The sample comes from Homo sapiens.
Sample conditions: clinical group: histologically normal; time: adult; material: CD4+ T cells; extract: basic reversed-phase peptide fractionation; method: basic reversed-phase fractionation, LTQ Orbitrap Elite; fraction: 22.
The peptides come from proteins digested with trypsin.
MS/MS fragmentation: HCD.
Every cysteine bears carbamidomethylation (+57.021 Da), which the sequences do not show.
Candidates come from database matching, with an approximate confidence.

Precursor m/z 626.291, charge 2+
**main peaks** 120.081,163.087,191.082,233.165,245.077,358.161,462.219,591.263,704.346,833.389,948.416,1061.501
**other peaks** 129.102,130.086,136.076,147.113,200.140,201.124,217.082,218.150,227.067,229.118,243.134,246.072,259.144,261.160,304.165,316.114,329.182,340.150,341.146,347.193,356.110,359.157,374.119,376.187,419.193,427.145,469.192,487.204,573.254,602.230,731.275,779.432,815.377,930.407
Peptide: (+43.01)-FLDELEDEAK
Chance of being right: 0.99
Other contenders: -
Share of listed intensity explained: 85%
Protein: Cytochrome c oxidase assembly factor 3 homolog, mitochondrial (COA3, Q9Y2R0)
Residues the ladder does not order: none
Identified fragments: 147.113 y1, 218.150 y2, 347.193 y3, 462.219 y4, 591.263 y5, 704.346 y6, 833.389 y7, 948.416 y8, 1061.501 y9, 191.082 b1, 304.165 b2, 419.193 b3, 129.102 y1-H2O, 130.086 y1-NH3, 200.140 y2-H2O, 201.124 y2-NH3, 329.182 y3-H2O, 573.254 y5-H2O, 815.377 y7-H2O, 930.407 y8-H2O, 163.087 a1, 217.082 internal-DE-CO, 227.067 internal-DE-H2O, 229.118 internal-LD, 243.134 internal-EL, 245.077 internal-DE, 316.114 internal-DEA, 340.150 internal-LDE-H2O, 356.110 internal-EDE-H2O, 358.161 internal-LDE, 374.119 internal-EDE, 487.204 internal-DELE, 120.081 imm. F